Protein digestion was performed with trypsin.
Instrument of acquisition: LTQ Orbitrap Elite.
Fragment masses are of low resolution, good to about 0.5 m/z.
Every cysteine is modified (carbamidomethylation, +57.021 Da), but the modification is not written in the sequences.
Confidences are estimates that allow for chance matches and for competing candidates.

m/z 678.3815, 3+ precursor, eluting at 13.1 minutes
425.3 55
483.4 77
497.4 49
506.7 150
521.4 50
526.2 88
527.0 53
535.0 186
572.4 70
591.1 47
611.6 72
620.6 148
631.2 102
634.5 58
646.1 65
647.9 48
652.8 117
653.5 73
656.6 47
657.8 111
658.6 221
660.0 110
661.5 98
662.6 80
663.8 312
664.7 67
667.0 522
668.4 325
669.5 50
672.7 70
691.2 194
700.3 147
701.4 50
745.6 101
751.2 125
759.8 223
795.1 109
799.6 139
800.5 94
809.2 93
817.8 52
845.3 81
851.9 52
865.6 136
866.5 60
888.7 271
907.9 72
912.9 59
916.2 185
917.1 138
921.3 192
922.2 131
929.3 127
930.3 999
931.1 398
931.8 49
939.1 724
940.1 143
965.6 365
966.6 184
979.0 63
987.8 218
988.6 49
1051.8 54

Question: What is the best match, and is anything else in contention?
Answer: RTSGAVQVLRPSQHVLER
ID confidence: 0.99

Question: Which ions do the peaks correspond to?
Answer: 483.4 y8++ | 535.0 b10++ | 572.4 b6 | 620.6 b17+++ or y17-H2O+++ | 653.5 y5 | 691.2 b13++ | 700.3 b7 | 701.4 b7 isotope | 759.8 b14++ | 799.6 b8 | 809.2 b15++ | 845.3 y15++ | 865.6 b16++ | 888.7 y16++ | 930.3 b17++ | 939.1 y17++ | 965.6 y8 | 966.6 y8 isotope